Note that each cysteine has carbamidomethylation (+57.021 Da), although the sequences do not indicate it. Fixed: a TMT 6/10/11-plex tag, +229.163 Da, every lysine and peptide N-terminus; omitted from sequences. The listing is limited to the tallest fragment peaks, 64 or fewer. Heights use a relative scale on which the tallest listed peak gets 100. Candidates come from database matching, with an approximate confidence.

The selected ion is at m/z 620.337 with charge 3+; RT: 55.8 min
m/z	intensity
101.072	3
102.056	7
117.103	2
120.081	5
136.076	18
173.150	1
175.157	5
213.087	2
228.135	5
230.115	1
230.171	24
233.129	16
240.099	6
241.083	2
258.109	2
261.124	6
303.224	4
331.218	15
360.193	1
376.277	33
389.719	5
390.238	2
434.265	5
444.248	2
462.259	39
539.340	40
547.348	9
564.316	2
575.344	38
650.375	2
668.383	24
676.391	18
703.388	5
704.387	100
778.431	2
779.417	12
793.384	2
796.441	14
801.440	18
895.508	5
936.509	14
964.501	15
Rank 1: TMLEPYVQEYK
Estimated confidence: 99%
PTMs: only the fixed ones
Elemental formula: C80[13C]8H137N15[15N]2O24S
Theoretical neutral mass: 1857.9952 Da
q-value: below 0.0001
From protein: Apolipoprotein A-Ib (apoa1b, A0A0R4IKF0)
Residues: 199-209
Neutral mass: 1857.989 Da
Ion assignments:
101.072	3	imm. Q
102.056	7	imm. E
117.103	2	unknown
120.081	5	unknown
136.076	18	imm. Y
173.150	1	unknown
175.157	5	unknown
213.087	2	unknown
228.135	5	int. VQ
230.115	1	int. QE-CO
230.171	24	tag ion
233.129	16	int. PY-CO
240.099	6	int. QE-H2O
241.083	2	unknown
258.109	2	int. QE
261.124	6	int. PY
303.224	4	a(1)
331.218	15	b(1)
360.193	1	int. PYV
376.277	33	y(1)
389.719	5	y(4)-H2O 2+
390.238	2	unknown
434.265	5	a(2)
444.248	2	b(2)-H2O
462.259	39	b(2)
539.340	40	y(2)
547.348	9	a(3)
564.316	2	unknown
575.344	38	b(3)
650.375	2	y(3)-H2O
668.383	24	y(3)
676.391	18	a(4)
703.388	5	unknown
704.387	100	b(4)
778.431	2	y(4)-H2O
779.417	12	y(4)-NH3
793.384	2	unknown
796.441	14	y(4)
801.440	18	b(5)
895.508	5	y(5)
936.509	14	a(6)
964.501	15	b(6)

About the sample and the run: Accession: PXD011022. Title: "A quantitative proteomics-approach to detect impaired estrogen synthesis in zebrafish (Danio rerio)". Taxon: Danio rerio. Conditions of this sample: material: testis; time: 21 days exposure. Proteins were proteolysed with trypsin. The data come from Q Exactive.